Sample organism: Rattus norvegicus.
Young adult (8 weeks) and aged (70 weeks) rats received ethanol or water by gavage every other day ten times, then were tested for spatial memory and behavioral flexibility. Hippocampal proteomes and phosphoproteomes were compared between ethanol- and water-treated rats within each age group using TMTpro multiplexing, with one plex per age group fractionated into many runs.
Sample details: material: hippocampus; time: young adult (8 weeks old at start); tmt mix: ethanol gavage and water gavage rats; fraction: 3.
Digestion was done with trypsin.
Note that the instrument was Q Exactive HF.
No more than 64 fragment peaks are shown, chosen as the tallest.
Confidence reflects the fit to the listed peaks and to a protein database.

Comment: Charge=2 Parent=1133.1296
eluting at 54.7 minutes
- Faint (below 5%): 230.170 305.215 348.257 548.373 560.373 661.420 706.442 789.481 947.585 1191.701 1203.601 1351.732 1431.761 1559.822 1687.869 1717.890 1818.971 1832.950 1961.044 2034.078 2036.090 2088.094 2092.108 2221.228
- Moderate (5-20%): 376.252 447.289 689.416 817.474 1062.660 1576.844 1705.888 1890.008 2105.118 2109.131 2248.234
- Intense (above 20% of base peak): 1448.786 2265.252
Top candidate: [+304.2071]-AALEQPC[+57.0215]EGSLTRPK[+304.2071], probability 99%
Monoisotopic mass: 2264.2444 Da
Mass error: +0.1 ppm
Explained intensity: 79%
Cleavages seen: 9 of 14
Source protein: Complexin-2 (Cplx2, P84087)
Position in protein: 84-98
Taxon: Rattus norvegicus
Marked peaks:
- 548.373: y2
- 1062.660: y7
- 1191.701: y8
- 1351.732: y9
- 1448.786: y10
- 1576.844: y11
- 1705.888: y12
- 1818.971: y13
- 1890.008: y14
- 376.252: b1
- 447.289: b2
- 560.373: b3
- 689.416: b4
- 817.474: b5
- 1203.601: b8
- 1717.890: b13
- 1431.761: y10-17
- 1559.822: y11-17
- 1687.869: y12-18
- 348.257: a1
- 661.420: a4
- 789.481: a5
- 2265.252: precursor
- 305.215: whole tag